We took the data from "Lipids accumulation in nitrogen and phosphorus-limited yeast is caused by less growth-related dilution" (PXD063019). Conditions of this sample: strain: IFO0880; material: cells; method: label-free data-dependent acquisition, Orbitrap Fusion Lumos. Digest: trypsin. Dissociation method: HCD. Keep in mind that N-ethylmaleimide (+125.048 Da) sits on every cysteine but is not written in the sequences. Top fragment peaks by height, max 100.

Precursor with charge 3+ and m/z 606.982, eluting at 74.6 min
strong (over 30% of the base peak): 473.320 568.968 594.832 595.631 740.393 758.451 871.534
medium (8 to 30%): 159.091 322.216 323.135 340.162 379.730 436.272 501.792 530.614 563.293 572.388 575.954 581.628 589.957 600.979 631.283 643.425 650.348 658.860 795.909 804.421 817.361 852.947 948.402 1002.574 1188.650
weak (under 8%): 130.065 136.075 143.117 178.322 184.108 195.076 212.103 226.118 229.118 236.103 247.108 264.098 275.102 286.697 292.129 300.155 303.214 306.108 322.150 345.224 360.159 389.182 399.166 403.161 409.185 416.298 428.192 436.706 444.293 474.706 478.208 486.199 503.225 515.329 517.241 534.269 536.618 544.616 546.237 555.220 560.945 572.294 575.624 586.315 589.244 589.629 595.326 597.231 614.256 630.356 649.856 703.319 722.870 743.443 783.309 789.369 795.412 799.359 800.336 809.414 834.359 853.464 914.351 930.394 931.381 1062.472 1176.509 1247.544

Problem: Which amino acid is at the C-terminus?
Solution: K, that is, lysine.

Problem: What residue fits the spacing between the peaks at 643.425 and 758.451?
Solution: Gap 115.026: aspartate (D), residue mass 115.027.

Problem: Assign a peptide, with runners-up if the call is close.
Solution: NPQYQWMLDAVGLRK (99%)

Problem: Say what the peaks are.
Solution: 136.08 (immonium Y) | 159.09 (immonium W) | 184.11 (a2+) | 195.08 (b2-NH3+) | 212.10 (b2+) | 226.12 (internal PQ) | 229.12 (internal LD) | 286.70 (y5++) | 292.13 (internal QY) | 300.16 (internal LDA) | 303.21 (y2+) | 322.15 (b3-H2O+) | 322.22 (y6++) | 323.14 (b3-NH3+) | 340.16 (b3+) | 360.16 (internal MLD) | 379.73 (y7++) | 389.18 (internal PQY) | 416.30 (y3+) | 436.27 (y8++) | 473.32 (y4+) | 478.21 (internal YQW) | 486.20 (b4-NH3+) | 501.79 (y9++) | 503.23 (b4+) | 517.24 (internal PQYQ) | 536.62 (y13+++) | 546.24 (internal WMLD) | 568.97 (y14+++) | 572.39 (y5+) | 586.32 (y10-NH3++) | 594.83 (y10++) | 600.98 (precursor-H2O+++) | 614.26 (b5-NH3+) | 631.28 (b5+) | 643.43 (y6+) | 649.86 (y11-H2O++) | 650.35 (y11-NH3++) | 658.86 (y11++) | 703.32 (internal PQYQW) | 740.39 (y12++) | 758.45 (y7+) | 789.37 (a6+) | 795.41 (y13-H2O++) | 795.91 (y13-NH3++) | 799.36 (b6-H2O+) | 800.34 (b6-NH3+) | 804.42 (y13++) | 817.36 (b6+) | 834.36 (internal PQYQWM) | 852.95 (y14++) | 871.53 (y8+) | 930.39 (b7-H2O+) | 931.38 (b7-NH3+) | 948.40 (b7+) | 1002.57 (y9+) | 1176.51 (b9+) | 1188.65 (y10+) | 1247.54 (b10+)